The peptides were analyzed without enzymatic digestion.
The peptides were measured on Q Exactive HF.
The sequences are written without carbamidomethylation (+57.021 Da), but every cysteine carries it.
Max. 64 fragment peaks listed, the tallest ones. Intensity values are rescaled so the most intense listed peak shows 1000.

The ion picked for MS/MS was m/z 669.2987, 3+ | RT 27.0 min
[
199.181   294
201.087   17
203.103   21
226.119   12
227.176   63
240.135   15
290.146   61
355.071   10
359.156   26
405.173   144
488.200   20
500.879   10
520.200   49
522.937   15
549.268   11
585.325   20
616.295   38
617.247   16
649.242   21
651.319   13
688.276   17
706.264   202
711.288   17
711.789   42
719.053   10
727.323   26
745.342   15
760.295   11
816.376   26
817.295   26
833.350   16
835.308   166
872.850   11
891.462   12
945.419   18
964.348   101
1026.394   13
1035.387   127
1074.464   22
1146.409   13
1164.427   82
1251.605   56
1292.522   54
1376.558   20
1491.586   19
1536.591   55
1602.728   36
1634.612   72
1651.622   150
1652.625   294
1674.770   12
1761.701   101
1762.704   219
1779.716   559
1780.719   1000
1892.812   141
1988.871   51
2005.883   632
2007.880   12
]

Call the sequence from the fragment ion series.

Converting the precursor at m/z 669.2987 (3+) to neutral mass gives 2004.874 Da.

y series, read from the C-terminus, starting from water plus a proton (19.018):
y2 290.146: +271.128 = a gap, perhaps D + R
y3 405.173: +115.027 = D
y4 520.200: +115.027 = D
y5 649.242: +129.042 = E
y6 706.264: +57.022 = G
y7 835.308: +129.044 = E
y8 964.348: +129.040 = E
y9 1035.387: +71.039 = A
y10 1164.427: +129.040 = E
y11 1292.522: +128.095 = K
y13 1536.591: +244.069 = a gap, perhaps D + E, or M(+15.99) + P
y14 1651.622: +115.031 = D
y15 1779.716: +128.094 = K
y16 1892.812: +113.096 = L/I
Beyond the last y ion, up to the whole peptide (MH+): 113.07 = L/I

b fragments, read from the N-terminus, starting with one proton (1.007):
b2 227.176: +226.169 = maybe L/I + L/I
b? 585.325: +358.149 = an unassigned stretch

Across the two ladders, b 585.325 to the complement of y 1536.591: 115.03 = D
Across the two ladders, b 585.325 to the complement of y 1292.522: 129.04 = E

The steps fix LLKDDEKEAEEGEDD(271.128 Da), where a mass stands for residues that they leave open. Leu and Ile weigh the same, so both are written L.

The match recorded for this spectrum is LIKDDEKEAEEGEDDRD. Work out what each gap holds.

The gap of 271.128 is RD, calculated 271.128.
Its calculated mass is 2004.876 Da, and the precursor gives 2004.874.

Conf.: 0.99
Assignments: 290.146: y2 | 405.173: y3 | 520.200: y4 | 649.242: y5 | 706.264: y6 | 835.308: y7 | 964.348: y8 | 1035.387: y9 | 1164.427: y10 | 1292.522: y11 | 711.288: y12^2 | 1536.591: y13 | 1651.622: y14 | 1779.716: y15 | 1892.812: y16 | 227.176: b2 | 585.325: b5 | 817.295: y7-H2O | 1146.409: y10-H2O | 760.295: y13-NH3^2 | 1761.701: y15-H2O | 1762.704: y15-NH3 | 199.181: a2 | 2005.883: p | 201.087: int EA | 359.156: int KDD | 488.200: int KDDE | 1652.625: y14 isotope | 1780.719: y15 isotope